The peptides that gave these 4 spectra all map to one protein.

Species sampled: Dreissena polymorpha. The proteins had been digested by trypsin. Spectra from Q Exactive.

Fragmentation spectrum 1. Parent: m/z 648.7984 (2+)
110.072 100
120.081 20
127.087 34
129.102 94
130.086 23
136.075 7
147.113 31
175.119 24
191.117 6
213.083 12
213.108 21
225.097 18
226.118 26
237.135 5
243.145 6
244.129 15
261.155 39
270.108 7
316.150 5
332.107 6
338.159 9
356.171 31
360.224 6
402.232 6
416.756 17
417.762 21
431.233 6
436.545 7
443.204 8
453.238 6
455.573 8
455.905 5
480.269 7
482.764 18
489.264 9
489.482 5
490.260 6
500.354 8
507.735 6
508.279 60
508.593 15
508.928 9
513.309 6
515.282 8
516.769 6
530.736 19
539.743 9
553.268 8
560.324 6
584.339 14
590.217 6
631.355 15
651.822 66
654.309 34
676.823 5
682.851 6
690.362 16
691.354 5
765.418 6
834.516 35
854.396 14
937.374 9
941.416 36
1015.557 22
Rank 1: FAHSYSDEVNK (very high)
Annotation: 147.113 y1, 261.155 y2, 360.224 y3, 489.264 y4, 854.396 y7, 941.416 y8, 539.743 y9++, 356.171 b3, 443.204 b4, 937.374 b8, 129.102 y1-H2O, 130.086 y1-NH3, 243.145 y2-H2O, 244.129 y2-NH3, 530.736 y9-H2O++, 338.159 b3-H2O, 191.117 a2, 332.107 internal-SDE, 110.072 imm H, 120.081 imm F, 136.075 imm Y

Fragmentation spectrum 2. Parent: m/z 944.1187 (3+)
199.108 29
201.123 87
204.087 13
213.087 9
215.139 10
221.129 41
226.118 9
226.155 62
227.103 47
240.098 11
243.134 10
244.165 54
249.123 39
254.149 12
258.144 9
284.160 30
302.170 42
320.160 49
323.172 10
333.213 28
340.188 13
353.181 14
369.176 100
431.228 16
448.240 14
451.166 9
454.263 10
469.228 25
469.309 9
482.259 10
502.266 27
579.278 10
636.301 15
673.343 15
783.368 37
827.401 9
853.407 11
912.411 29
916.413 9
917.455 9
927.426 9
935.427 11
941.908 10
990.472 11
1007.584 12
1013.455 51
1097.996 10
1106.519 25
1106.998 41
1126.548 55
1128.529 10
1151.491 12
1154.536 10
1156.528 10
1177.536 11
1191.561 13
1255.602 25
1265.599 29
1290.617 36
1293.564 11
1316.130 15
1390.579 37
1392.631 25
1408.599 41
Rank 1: TVTFAVSNKNDFNHELTEFGMDSVK (very high)
Annotation: 333.213 y3, 448.240 y4, 579.278 y5, 636.301 y6, 783.368 y7, 912.411 y8, 1013.455 y9, 1126.548 y10, 1255.602 y11, 1392.631 y12, 941.908 y16++, 1106.519 y19++, 1191.561 y21++, 201.123 b2, 302.170 b3, 1097.996 y19-NH3++, 284.160 b3-H2O, 431.228 b4-H2O, 502.266 b5-H2O, 258.144 internal-AVS, 320.160 internal-TFA, 451.166 internal-FGMD

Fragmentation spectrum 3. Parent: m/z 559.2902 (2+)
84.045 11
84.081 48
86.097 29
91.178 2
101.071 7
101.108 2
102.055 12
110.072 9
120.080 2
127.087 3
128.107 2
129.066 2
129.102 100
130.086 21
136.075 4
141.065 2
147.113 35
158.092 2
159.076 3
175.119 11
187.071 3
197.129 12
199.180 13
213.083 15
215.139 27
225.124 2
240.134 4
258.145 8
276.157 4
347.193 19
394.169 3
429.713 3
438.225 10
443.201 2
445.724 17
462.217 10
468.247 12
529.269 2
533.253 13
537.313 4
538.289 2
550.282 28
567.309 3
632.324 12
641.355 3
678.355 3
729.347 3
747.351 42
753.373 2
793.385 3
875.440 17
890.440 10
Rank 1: ELKDVADAEK (very high)
Annotation: 147.113 y1, 276.157 y2, 347.193 y3, 462.217 y4, 533.253 y5, 632.324 y6, 747.351 y7, 875.440 y8, 438.225 y8++, 129.102 y1-H2O, 130.086 y1-NH3, 258.145 y2-H2O, 729.347 y7-H2O, 429.713 y8-NH3++, 225.124 b2-H2O, 468.247 b4-H2O, 567.309 b5-H2O, 753.373 b7-H2O, 102.055 a1, 215.139 a2, 550.282 precursor-H2O++, 159.076 internal-AD-CO, 187.071 internal-AD, 84.045 imm E-H2O, 84.081 imm K-NH3, 86.097 imm L/I, 101.108 imm K

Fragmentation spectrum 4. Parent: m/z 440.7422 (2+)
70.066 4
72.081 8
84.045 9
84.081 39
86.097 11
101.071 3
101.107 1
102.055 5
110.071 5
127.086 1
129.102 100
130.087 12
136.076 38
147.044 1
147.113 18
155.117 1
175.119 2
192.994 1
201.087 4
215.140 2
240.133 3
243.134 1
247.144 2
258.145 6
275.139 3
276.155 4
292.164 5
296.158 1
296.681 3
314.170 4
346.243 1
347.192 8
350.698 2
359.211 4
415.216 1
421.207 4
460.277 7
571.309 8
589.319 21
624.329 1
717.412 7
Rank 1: YKELAEK (very high)
Annotation: 147.113 y1, 276.155 y2, 347.192 y3, 460.277 y4, 589.319 y5, 717.412 y6, 359.211 y6++, 292.164 b2, 421.207 b3, 129.102 y1-H2O, 130.087 y1-NH3, 258.145 y2-H2O, 571.309 y5-H2O, 350.698 y6-NH3++, 275.139 b2-NH3, 201.087 internal-AE, 215.140 internal-EL-CO, 243.134 internal-EL, 296.158 internal-ELA-H2O, 314.170 internal-ELA, 84.045 imm E-H2O, 84.081 imm K-NH3, 86.097 imm L/I, 101.107 imm K, 102.055 imm E, 136.076 imm Y

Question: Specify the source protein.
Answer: Protein disulfide-isomerase (DPMN_114495, A0A9D4QRL5).

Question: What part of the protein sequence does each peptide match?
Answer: ELKDVADAEK (130-139), FAHSYSDEVNK (175-185), TVTFAVSNKNDFNHELTEFGMDSVK (284-308), YKELAEK (401-407).

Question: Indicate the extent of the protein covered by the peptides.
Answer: 53 of 488 residues; coverage 11%.